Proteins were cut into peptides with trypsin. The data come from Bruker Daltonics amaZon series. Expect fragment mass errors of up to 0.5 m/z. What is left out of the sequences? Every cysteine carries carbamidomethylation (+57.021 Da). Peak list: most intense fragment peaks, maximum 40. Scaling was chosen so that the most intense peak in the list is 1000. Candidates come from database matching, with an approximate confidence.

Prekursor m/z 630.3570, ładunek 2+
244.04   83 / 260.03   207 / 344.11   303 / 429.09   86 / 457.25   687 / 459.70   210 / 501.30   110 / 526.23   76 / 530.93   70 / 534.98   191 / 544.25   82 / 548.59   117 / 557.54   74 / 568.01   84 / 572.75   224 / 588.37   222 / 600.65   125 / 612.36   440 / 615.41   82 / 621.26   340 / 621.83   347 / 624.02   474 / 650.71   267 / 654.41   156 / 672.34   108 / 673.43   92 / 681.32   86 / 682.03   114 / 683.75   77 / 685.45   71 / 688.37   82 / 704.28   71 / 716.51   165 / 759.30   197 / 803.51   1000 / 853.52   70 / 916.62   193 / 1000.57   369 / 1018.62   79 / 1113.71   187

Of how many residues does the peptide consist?
Number of residues: 12.

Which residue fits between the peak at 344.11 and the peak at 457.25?
The two peaks differ by 113.14; this matches leucine or isoleucine (L/I), residue mass 113.08.

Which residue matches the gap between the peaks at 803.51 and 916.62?
The residue matching the gap of 113.11 is leucine or isoleucine (L/I), residue mass 113.08.

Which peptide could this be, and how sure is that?
DDLISTNAGIIK (firm)

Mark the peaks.
260.03 -> y2, 501.30 -> y5, 615.41 -> y6, 716.51 -> y7, 803.51 -> y8, 916.62 -> y9, 572.75 -> y11++, 344.11 -> b3, 457.25 -> b4, 544.25 -> b5, 759.30 -> b7, 1000.57 -> b10, 1113.71 -> b11, 526.23 -> b5-H2O, 621.83 -> precursor-H2O++

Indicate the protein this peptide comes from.
Malate dehydrogenase (mdh, A0A5K7ZIR2, Desulfosarcina ovata), residues 89 to 100 (not unique: other genes encoding it, 1).

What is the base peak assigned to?
Assignment for m/z 803.51: y8, i.e. the last 8 residues (STNAGIIK), charge 1+.

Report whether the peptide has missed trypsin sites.
No, none.

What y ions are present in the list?
y2, y5, y6, y7, y8, y9 and y11.